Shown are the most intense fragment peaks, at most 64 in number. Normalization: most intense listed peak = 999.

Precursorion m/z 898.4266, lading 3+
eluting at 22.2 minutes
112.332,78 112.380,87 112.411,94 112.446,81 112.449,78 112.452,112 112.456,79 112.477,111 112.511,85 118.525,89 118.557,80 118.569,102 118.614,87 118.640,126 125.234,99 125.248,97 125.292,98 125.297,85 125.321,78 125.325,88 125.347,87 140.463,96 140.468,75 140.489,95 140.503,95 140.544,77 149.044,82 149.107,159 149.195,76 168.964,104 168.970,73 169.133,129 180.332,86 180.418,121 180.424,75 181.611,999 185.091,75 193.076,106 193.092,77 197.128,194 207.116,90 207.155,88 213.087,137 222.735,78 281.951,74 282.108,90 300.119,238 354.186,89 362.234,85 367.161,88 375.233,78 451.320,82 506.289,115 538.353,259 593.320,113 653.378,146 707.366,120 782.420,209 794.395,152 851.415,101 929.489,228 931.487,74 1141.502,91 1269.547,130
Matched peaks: 451.32 [y1 +K[TMTpro]] | 538.35 [y2 +S] | 653.38 [y3 +D] | 782.42 [y4 +E] | 929.49 [y5 +F] | 362.23 [b1 +[TMTpro]-G] | 506.29 [b3 +SG] | 593.32 [b4 +S] | 707.37 [b6 +GG] | 794.40 [b7 +S] | 851.42 [b8 +G] | 1269.55 [b12] | 282.11 [PDS-H2O internal] | 300.12 [PDS internal]
Call: [TMTpro]-GSGSGGSGSDSEPDSPVFEDSK[TMTpro] - secure, 99%
Calculated monoisotopic mass: 2692.2597 Da
Precursor mass error: -0.6 ppm
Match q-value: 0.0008
Protein: Sterol regulatory element-binding protein 1 (SREBF1, P36956)

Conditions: The biological source of the sample is Homo sapiens. Experimental condition: material: Merkel cell carcinoma cells. Protease: trypsin. MS/MS on Orbitrap Eclipse, fragmentation by HCD.